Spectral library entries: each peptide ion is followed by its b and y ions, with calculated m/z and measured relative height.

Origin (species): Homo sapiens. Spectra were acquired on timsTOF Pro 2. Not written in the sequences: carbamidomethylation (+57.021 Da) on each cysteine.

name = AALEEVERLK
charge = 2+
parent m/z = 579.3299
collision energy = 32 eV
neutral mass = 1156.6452
- add_peak(256.166, 28.37) "b3+"
- add_peak(385.208, 33.79) "b4+"
- add_peak(416.298, 87.84) "y3+"
- add_peak(545.341, 87.84) "y4+"
- add_peak(644.409, 75.68) "y5+"
- add_peak(773.452, 66.21) "y6+"
- add_peak(902.494, 100.00) "y7+"
- add_peak(1015.578, 67.58) "y8+"
//

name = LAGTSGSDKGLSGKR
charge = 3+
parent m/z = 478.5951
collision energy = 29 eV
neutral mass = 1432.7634
- add_peak(303.214, 14.93) "y2+"
- add_peak(360.235, 35.72) "y3+"
- add_peak(373.238, 27.93) "y7++"
- add_peak(430.230, 59.72) "b5+"
- add_peak(430.751, 67.53) "y8++"
- add_peak(447.267, 66.21) "y4+"
- add_peak(474.267, 13.64) "y9++"
- add_peak(502.778, 28.56) "y10++"
- add_peak(537.775, 7.79) "b12++"
- add_peak(546.294, 70.12) "y11++"
- add_peak(560.352, 29.86) "y5+"
- add_peak(596.818, 74.66) "y12++"
- add_peak(617.373, 100.00) "y6+"
- add_peak(625.328, 64.31) "y13++"
- add_peak(660.847, 40.26) "y14++"
- add_peak(745.468, 33.11) "y7+"
- add_peak(817.405, 35.72) "b9+"
- add_peak(860.495, 22.73) "y8+"
- add_peak(947.527, 29.86) "y9+"
- add_peak(987.511, 14.28) "b11+"
- add_peak(1004.548, 45.46) "y10+"
- add_peak(1091.580, 33.76) "y11+"
//

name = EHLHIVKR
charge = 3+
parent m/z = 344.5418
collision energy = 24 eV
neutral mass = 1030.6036
- add_peak(267.109, 56.98) "b2+"
- add_peak(303.214, 11.00) "y2+"
- add_peak(380.193, 37.01) "b3+"
- add_peak(402.282, 100.00) "y3+"
- add_peak(515.366, 40.99) "y4+"
- add_peak(517.252, 58.01) "b4+"
- add_peak(652.425, 35.01) "y5+"
- add_peak(765.509, 50.00) "y6+"
//

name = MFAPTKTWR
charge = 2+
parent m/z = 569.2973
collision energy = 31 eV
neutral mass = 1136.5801
- add_peak(279.116, 42.94) "b2+"
- add_peak(350.153, 5.44) "b3+"
- add_peak(361.198, 10.87) "y2+"
- add_peak(462.246, 30.44) "y3+"
- add_peak(548.254, 28.27) "b5+"
- add_peak(590.341, 27.17) "y4+"
- add_peak(691.389, 15.76) "y5+"
- add_peak(788.441, 100.00) "y6+"
- add_peak(859.478, 24.45) "y7+"
- add_peak(1006.547, 34.23) "y8+"
//

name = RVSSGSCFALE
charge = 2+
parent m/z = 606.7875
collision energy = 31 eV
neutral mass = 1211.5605
- add_peak(487.262, 100.00) "b5+"
- add_peak(574.294, 36.47) "b6+"
- add_peak(734.325, 89.21) "b7+"
- add_peak(881.393, 18.92) "b8+"
- add_peak(952.431, 55.42) "b9+"
- add_peak(1065.515, 56.74) "b10+"
//

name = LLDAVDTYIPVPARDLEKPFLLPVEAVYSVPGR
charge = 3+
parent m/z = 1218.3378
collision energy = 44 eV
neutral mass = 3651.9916
- add_peak(428.262, 29.86) "y4+"
- add_peak(627.335, 98.49) "b6+"
- add_peak(848.462, 34.33) "y8+"
- add_peak(1005.549, 91.06) "b18++"
- add_peak(1173.626, 100.00) "y11+"
- add_peak(1325.242, 32.84) "y24++"
- add_peak(1643.916, 14.93) "y15+"
//

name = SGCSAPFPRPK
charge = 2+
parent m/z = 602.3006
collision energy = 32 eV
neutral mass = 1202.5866
- add_peak(305.091, 18.87) "b3+"
- add_peak(463.161, 14.47) "b5+"
- add_peak(497.319, 13.21) "y4+"
- add_peak(560.213, 42.14) "b6+"
- add_peak(644.388, 13.21) "y5+"
- add_peak(741.441, 100.00) "y6+"
- add_peak(812.478, 29.57) "y7+"
- add_peak(899.510, 16.98) "y8+"
- add_peak(1059.540, 7.55) "y9+"
//

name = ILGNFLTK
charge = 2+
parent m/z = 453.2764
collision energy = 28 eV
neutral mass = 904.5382
- add_peak(361.245, 83.01) "y3+"
- add_peak(508.313, 52.83) "y4+"
- add_peak(545.308, 18.87) "b5+"
- add_peak(622.356, 39.62) "y5+"
- add_peak(679.377, 100.00) "y6+"
- add_peak(792.461, 77.34) "y7+"
//

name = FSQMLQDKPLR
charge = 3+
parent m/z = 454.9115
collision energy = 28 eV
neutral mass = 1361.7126
- add_peak(235.108, 72.41) "b2+"
- add_peak(257.179, 48.27) "y4++"
- add_peak(288.203, 55.86) "y2+"
- add_peak(378.722, 36.55) "y6++"
- add_peak(385.256, 45.51) "y3+"
- add_peak(435.264, 6.90) "y7++"
- add_peak(500.784, 6.90) "y8++"
- add_peak(513.351, 100.00) "y4+"
- add_peak(608.329, 50.34) "y10++"
- add_peak(628.378, 46.22) "y5+"
- add_peak(756.436, 34.47) "y6+"
- add_peak(869.520, 48.97) "y7+"
- add_peak(1000.561, 14.48) "y8+"
//

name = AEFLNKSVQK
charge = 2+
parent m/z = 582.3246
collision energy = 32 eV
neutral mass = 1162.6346
- add_peak(348.155, 100.00) "b3+"
- add_peak(461.239, 32.84) "b4+"
- add_peak(461.272, 32.84) "y4+"
- add_peak(589.367, 98.49) "y5+"
- add_peak(703.410, 35.82) "y6+"
- add_peak(816.494, 17.91) "y7+"
- add_peak(889.478, 40.31) "b8+"
- add_peak(963.562, 16.42) "y8+"
- add_peak(1092.605, 61.18) "y9+"
//